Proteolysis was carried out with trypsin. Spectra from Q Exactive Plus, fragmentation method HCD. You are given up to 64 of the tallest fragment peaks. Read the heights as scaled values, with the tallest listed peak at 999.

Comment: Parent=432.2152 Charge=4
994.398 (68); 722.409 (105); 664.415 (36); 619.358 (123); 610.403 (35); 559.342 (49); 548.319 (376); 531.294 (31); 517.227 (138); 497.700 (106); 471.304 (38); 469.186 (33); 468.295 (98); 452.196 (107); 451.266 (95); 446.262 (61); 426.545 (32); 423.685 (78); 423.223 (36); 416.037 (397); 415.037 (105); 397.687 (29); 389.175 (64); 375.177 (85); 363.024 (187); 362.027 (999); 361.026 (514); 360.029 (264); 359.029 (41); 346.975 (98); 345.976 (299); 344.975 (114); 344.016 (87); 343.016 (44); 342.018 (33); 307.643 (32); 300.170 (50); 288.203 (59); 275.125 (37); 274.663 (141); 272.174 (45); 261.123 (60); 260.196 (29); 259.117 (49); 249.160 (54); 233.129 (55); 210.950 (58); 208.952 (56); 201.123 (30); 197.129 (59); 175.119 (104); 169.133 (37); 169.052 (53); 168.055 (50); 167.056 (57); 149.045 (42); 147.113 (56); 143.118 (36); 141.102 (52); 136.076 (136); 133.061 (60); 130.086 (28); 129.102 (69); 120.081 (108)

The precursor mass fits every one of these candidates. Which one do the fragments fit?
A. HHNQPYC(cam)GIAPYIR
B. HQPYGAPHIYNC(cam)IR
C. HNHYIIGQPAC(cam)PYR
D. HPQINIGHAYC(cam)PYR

HHNQPYC(cam)GIAPYIR (A). How many b and y ions does each candidate match? 13 for A, 2 for B, 2 for C and 1 for D.

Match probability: 90%
Peak labels:
175.119  y1
288.203  y2
451.266  y3
548.319  y4
274.663  y4 2+
619.358  y5
275.125  b2
517.227  b4
259.117  b4 2+
307.643  b5 2+
469.186  b7 2+
994.398  b8
497.700  b8 2+
531.294  y4-NH3
136.076  Y immonium